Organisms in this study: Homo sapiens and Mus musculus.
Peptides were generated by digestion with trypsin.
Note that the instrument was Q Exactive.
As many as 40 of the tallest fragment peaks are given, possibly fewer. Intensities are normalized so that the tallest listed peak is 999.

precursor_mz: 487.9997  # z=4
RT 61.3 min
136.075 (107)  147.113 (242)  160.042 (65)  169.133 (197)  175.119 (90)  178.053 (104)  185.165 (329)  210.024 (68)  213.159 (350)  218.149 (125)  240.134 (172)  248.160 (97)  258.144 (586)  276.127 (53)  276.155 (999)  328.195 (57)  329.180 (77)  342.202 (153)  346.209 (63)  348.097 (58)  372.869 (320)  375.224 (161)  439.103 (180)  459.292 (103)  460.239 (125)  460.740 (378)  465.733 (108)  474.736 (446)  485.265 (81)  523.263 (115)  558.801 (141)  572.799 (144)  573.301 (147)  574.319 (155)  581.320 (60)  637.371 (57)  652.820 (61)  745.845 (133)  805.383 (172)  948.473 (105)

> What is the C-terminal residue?
Lysine (K)

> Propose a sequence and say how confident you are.
FKRYESHPVC[+57.0215]ADLQAK
Confidence: near certain

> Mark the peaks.
147.113 = y1, 218.149 = y2, 346.209 = y3, 459.292 = y4, 574.319 = y5, 805.383 = y7, 948.473 = b7, 474.736 = b7^2+, 523.263 = b8^2+, 572.799 = b9^2+, 652.820 = b10^2+, 745.845 = b12^2+, 328.195 = y3-H2O, 329.180 = y3-NH3, 465.733 = b7-H2O^2+, 136.075 = Y immonium, 573.301 = b9^2+ 13C

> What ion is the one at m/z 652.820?
Peak m/z 652.820 -> b10^2+: the first 10 residues (FKRYESHPVC), charge 2+.

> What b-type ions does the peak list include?
b7, b8, b9, b10 and b12.